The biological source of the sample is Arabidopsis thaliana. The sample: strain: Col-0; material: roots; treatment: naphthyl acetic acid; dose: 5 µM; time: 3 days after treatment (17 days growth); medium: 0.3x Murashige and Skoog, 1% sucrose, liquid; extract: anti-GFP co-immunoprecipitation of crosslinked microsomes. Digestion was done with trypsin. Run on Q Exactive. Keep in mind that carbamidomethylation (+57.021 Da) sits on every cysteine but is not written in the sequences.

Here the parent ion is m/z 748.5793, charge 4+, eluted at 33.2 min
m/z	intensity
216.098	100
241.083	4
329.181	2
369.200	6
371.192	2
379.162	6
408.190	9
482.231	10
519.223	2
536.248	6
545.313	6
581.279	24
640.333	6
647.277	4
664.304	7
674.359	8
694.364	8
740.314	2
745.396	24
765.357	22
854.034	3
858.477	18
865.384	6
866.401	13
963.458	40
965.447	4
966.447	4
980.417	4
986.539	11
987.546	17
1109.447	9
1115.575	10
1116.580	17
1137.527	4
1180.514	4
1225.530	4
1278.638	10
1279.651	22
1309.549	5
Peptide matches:
- TNLSQEEEETQHKQEGCPTTQQCTK 90%
PTMs: only the fixed ones | Explained intensity: 49% | Backbone bonds with an ion: 11 of 24 | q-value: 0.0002 | Taxon: Arabidopsis thaliana | Measured neutral mass: 2990.288 Da | Stretches of unproven order: T1-N2, S4-E9, T10-Q14, G16-C17, C23-K25
Explained peaks: y3 +CTK = 408.190, y4 +Q = 536.248, y5 +Q = 664.304, y6 +T = 765.357, y7 +T = 866.401, y8 +P = 963.458, y8^2 = 482.231, y10 +GC = 1180.514, y11 +E = 1309.549, y16^2 = 966.447, b2 +TN = 216.098, b3 +L = 329.181, y4-NH3 = 519.223, y5-NH3 = 647.277